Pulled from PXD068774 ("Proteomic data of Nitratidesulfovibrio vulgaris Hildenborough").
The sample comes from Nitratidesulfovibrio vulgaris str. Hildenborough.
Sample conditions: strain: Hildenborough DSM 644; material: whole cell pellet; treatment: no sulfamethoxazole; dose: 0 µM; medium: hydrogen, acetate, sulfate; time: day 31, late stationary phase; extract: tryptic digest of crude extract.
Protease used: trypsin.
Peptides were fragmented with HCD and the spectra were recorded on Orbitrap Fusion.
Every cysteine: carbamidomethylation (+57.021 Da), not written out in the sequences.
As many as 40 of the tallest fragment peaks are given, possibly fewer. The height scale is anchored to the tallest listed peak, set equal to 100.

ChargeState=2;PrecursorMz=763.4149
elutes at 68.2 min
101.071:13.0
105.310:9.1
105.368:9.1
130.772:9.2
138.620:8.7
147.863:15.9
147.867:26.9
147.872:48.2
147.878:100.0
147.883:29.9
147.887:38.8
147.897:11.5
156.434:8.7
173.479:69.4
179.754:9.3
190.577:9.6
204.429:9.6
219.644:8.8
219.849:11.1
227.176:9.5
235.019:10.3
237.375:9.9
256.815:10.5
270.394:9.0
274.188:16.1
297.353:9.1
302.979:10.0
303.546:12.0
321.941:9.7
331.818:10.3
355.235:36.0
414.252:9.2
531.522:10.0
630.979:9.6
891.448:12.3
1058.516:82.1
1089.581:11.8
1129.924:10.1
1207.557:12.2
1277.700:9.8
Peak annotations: y(2) (274.188), y(9) (1058.516), b(2) (227.176), b(3) (355.235), immonium Q (101.071)
Proposed peptide: LLQLPQESLDDVR
Estimated probability: 0.90
PTMs: none | Calculated monoisotopic mass: 1524.8148 Da | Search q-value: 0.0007 | Source protein: ParB family protein (DVU_3360, Q725R4) | Taxon: Nitratidesulfovibrio vulgaris | Neutral mass: 1524.815 Da | Order taken from the database: P5-D11, V12-R13